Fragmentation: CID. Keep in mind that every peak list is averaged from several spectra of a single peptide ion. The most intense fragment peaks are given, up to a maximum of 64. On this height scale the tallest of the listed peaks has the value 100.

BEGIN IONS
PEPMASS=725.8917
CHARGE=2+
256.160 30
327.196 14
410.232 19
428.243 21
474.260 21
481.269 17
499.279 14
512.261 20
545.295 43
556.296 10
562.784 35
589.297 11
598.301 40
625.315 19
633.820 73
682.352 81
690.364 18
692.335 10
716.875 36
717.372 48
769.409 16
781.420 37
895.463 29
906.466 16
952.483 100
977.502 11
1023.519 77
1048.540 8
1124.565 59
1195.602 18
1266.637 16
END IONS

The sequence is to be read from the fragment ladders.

The uncharged mass of the precursor at m/z 725.8917 (2+) is 1449.769 Da.

From a start of water plus a proton (19.018), the y ions read from the C-terminal end:
y? 474.260: +455.242 = a gap of unknown composition
y? 545.295: +71.035 = A
y? 682.352: +137.057 = H
y? 781.420: +99.068 = V
y? 895.463: +114.043 = N
y? 952.483: +57.020 = G
y? 1023.519: +71.036 = A
y? 1124.565: +101.046 = T
y? 1195.602: +71.037 = A
y? 1266.637: +71.035 = A
Step from the final y ion to the whole peptide (MH+): 184.14 = possibly A + L/I (order not shown)

Here is the b series, read from the N-terminus and starting from a proton (1.007):
b? 256.160: +255.153 = possibly R + V (order not shown)
b? 327.196: +71.036 = A
b? 428.243: +101.047 = T
b? 499.279: +71.036 = A
b? 556.296: +57.017 = G
b? 769.409: +213.113 = possibly G + R, or N + V (order not shown)
b? 906.466: +137.057 = H
b? 977.502: +71.036 = A
b? 1048.540: +71.038 = A
Step from the final b ion to the whole peptide (MH+ - H2O): 384.23 = a gap of unknown composition

Together the steps give [184.14 Da]AATAGNVHAA[384.23 Da], with each open stretch written as its mass.

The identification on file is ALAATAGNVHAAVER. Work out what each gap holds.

AL accounts for the 184.14 gap (calc. 184.121).
VER accounts for the 384.23 gap (calc. 384.212).
Its calculated mass is 1449.769 Da, and the precursor gives 1449.769.

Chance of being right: 0.99
Marked peaks: b3 at 256.160, b4 at 327.196, b5-H2O at 410.232, b5 at 428.243, y4 at 474.260, b6-H2O at 481.269, b6 at 499.279, y10++ at 512.261, y5 at 545.295, b7 at 556.296, y11++ at 562.784, y12-H2O++ at 589.297, y12++ at 598.301, y13-NH3++ at 625.315, y13++ at 633.820, y6 at 682.352, y14++ at 690.364, parent-H2O++ at 716.875, parent-NH3++ at 717.372, b9 at 769.409, y7 at 781.420, y8 at 895.463, b10 at 906.466, y9 at 952.483, b11 at 977.502, y10 at 1023.519, b12 at 1048.540, y11 at 1124.565, y12 at 1195.602, y13 at 1266.637